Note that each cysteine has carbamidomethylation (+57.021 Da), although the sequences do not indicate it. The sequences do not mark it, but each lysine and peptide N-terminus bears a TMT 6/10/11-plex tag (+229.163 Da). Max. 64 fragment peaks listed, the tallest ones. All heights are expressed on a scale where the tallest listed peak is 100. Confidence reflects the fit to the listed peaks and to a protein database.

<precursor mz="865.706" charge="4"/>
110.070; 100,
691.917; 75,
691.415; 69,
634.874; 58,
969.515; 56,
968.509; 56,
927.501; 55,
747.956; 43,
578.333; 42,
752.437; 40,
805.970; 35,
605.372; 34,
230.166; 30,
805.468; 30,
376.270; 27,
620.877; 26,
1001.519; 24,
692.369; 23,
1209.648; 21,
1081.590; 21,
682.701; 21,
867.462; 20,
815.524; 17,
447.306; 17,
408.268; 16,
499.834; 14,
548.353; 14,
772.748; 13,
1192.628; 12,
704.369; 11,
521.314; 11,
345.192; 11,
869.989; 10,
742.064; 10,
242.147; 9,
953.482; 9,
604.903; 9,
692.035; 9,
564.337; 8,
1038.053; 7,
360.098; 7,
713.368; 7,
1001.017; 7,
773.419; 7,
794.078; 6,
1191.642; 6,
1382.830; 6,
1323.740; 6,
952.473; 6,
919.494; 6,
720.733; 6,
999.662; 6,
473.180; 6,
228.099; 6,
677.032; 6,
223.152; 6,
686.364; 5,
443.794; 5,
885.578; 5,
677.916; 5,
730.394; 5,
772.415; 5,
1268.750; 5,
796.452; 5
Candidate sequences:
1. DLKPENILLN(+0.98)EDM(+15.99)HIQITDFGTAK - 0.98
Elemental formula: C145[13C]12H254N33[15N]3O48S
Calculated monoisotopic mass: 3458.8576 Da
Cleavages seen: 22 of 23
Observed mass: 3458.795 Da
Annotated peaks:
110.070; 100 "imm H",
691.917; 75 "b8++ isotope",
691.415; 69 "b8++",
634.874; 58 "b7++",
969.515; 56 "y7 isotope",
968.509; 56 "y7",
927.501; 55 "b12++",
747.956; 43 "b9++",
578.333; 42 "b6++",
752.437; 40 "y5",
805.970; 35 "b10++ isotope",
605.372; 34 "y4",
230.166; 30 "intact tag",
805.468; 30 "b10++",
376.270; 27 "y1",
620.877; 26 "none",
1001.519; 24 "y22+++",
692.369; 23 "none",
1209.648; 21 "y9",
1081.590; 21 "y8",
682.701; 21 "none",
867.462; 20 "y6",
815.524; 17 "b3",
447.306; 17 "y2",
408.268; 16 "b3++",
499.834; 14 "none",
548.353; 14 "y3",
772.748; 13 "none",
1192.628; 12 "y9-NH3",
704.369; 11 "none",
521.314; 11 "b5++",
345.192; 11 "b1",
869.989; 10 "b11++",
742.064; 10 "none",
242.147; 9 "internal-IQ",
953.482; 9 "none",
604.903; 9 "none",
692.035; 9 "none",
564.337; 8 "none",
1038.053; 7 "none",
360.098; 7 "internal-N(+0.98)ED",
713.368; 7 "b14+++",
1001.017; 7 "b13++",
773.419; 7 "none",
794.078; 6 "none",
1191.642; 6 "y9-H2O",
1382.830; 6 "none",
1323.740; 6 "none",
952.473; 6 "none",
919.494; 6 "none",
720.733; 6 "none",
999.662; 6 "none",
473.180; 6 "internal-LN(+0.98)ED",
228.099; 6 "none",
677.032; 6 "none",
223.152; 6 "none",
686.364; 5 "none",
443.794; 5 "none",
885.578; 5 "none",
677.916; 5 "none",
730.394; 5 "y11++",
772.415; 5 "none",
1268.750; 5 "b7",
796.452; 5 "none"

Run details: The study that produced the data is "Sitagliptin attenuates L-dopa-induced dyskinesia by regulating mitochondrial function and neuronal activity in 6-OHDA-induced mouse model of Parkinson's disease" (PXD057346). The sample material stems from Mus musculus. The sample: run type: fraction series; material: striatum; mixed conditions: vehicle + L-dopa and sitagliptin + L-dopa; fraction: fraction 01. The peptides come from proteins digested with trypsin. MS/MS on Orbitrap Exploris 240, fragmentation by HCD.